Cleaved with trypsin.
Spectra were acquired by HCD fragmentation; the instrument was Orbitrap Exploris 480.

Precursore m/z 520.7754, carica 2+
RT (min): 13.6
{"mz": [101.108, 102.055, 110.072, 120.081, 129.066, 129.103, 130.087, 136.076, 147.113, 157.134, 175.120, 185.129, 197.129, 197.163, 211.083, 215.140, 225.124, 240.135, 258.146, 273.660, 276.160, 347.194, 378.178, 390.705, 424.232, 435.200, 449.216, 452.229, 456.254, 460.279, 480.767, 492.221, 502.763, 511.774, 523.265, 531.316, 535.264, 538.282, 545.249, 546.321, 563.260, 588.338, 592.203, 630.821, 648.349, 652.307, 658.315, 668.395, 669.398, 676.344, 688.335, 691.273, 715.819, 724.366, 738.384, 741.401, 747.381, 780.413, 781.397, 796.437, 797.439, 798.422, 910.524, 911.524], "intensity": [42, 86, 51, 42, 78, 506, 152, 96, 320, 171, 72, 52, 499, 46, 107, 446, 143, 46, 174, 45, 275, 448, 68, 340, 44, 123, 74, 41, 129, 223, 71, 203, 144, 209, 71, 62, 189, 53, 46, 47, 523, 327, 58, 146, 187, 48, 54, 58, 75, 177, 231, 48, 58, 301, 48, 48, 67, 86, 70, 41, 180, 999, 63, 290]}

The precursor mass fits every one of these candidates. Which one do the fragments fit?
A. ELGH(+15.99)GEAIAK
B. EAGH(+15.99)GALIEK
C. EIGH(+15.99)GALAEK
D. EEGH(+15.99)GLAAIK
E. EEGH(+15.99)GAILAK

Answer: C
Matched b and y fragment ions: 6 for A, 4 for B, 9 for C, 2 for D and 2 for E.

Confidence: probable
Ion assignments: y(1) at 147.11; y(2) at 276.16; y(3) at 347.19; y(4) at 460.28; y(5) at 531.32; y(6) at 588.34; y(7) at 741.40; y(8) at 798.42; y(9)(2+) at 456.25; y(1)-H2O at 129.10; y(1)-NH3 at 130.09; y(2)-H2O at 258.15; y(7)-NH3 at 724.37; y(8)-H2O at 780.41; y(8)-NH3 at 781.40; y(8)-H2O(2+) at 390.71; b(2)-H2O at 225.12; b(4)-H2O at 435.20; b(5)-H2O at 492.22; b(6)-H2O at 563.26; b(7)-H2O at 676.34; b(8)-H2O at 747.38; a(1) at 102.06; a(2) at 215.14; parent-H2O(2+) at 511.77; GA internal at 129.07; AL-CO internal at 157.13; AL internal at 185.13; GH(+15.99) internal at 211.08; imm. K at 101.11; imm. H at 110.07